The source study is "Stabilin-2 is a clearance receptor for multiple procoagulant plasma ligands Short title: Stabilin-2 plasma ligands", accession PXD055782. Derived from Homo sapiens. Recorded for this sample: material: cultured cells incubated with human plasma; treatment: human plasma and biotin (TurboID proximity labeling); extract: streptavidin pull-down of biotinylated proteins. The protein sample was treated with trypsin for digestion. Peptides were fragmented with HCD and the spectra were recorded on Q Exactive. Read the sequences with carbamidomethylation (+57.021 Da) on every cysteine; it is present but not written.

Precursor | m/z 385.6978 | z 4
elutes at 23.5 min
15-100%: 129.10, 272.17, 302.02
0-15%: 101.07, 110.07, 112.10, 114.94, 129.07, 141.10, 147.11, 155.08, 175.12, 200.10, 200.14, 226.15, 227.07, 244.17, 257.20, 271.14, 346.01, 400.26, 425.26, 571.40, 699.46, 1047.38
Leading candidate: KKNCTYNQVQTR, 0.45
Neutral mass: 1538.762 Da
What each peak is: y1 175.12, b2 257.20, b2++ 129.10, immonium Q 101.07